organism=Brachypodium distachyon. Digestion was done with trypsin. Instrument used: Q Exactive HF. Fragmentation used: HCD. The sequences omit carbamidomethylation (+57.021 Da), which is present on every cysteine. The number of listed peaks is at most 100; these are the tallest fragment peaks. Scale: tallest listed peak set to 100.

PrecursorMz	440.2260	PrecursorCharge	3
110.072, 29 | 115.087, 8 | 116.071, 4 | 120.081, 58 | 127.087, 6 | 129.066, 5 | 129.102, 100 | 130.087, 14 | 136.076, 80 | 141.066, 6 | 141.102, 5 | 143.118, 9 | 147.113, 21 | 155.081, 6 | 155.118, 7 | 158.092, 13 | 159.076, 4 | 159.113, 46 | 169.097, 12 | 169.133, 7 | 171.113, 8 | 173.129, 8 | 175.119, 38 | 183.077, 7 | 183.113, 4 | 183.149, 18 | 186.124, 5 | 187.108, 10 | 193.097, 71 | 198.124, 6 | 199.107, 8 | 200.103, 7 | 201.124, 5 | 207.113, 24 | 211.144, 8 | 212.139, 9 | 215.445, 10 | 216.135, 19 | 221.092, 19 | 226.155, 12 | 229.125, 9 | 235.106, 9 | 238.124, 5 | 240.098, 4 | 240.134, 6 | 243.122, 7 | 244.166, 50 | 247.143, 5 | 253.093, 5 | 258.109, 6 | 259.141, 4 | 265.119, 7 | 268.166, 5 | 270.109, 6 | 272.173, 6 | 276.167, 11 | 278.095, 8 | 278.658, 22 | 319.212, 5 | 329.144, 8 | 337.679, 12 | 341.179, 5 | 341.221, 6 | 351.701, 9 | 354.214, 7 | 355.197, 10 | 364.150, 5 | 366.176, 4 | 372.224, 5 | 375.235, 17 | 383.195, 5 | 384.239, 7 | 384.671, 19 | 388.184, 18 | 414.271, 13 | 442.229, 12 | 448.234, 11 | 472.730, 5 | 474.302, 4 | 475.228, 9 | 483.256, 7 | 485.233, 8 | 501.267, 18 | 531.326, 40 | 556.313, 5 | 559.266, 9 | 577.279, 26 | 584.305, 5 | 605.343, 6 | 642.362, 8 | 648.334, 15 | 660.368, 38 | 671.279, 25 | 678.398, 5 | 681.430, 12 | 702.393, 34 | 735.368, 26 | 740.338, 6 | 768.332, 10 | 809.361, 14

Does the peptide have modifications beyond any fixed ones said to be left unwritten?
No, there is none to report.

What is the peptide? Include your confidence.
SKDGPVSFEQPK, probability 99%

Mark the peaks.
120.081 F immonium, 129.102 y1-H2O, 130.087 y1-NH3, 147.113 y1, 198.124 b2-H2O, 199.107 b2-NH3, 216.135 b2, 226.155 y2-H2O, 243.122 b5^2, 244.166 y2, 270.109 internal DGP, 354.214 y3-H2O, 355.197 y3-NH3, 364.150 internal SFE, 372.224 y3, 388.184 b4, 483.256 y4-H2O, 485.233 b5, 501.267 y4, 556.313 a6, 584.305 b6, 648.334 y5, 735.368 y6